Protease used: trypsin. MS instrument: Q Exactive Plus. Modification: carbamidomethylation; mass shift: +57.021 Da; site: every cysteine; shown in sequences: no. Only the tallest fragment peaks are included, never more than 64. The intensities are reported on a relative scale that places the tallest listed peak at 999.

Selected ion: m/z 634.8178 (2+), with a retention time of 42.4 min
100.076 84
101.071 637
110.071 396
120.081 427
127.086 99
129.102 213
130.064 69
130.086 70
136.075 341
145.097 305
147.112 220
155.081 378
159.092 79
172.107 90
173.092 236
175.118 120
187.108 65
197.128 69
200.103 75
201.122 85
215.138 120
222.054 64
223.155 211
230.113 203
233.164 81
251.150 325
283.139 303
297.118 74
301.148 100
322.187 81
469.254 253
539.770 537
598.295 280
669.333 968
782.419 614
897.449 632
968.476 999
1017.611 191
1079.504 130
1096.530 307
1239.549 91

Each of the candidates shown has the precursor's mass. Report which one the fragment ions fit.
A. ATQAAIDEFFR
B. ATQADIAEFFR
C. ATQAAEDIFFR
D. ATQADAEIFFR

Answer: B
The b and y ion matches total 9 for A, 11 for B, 8 for C and 9 for D.

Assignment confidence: 0.99
Fragment matches: [(175.118, "y1"), (322.187, "y2"), (469.254, "y3"), (598.295, "y4"), (669.333, "y5"), (782.419, "y6"), (897.449, "y7"), (968.476, "y8"), (1096.530, "y9"), (173.092, "b2"), (301.148, "b3"), (1079.504, "y9-NH3"), (539.770, "y9-H2O²⁺"), (155.081, "b2-H2O"), (283.139, "b3-H2O"), (145.097, "a2"), (172.107, "internal QA-CO"), (200.103, "internal QA"), (230.113, "internal TQ"), (101.071, "immonium Q"), (120.081, "immonium F")]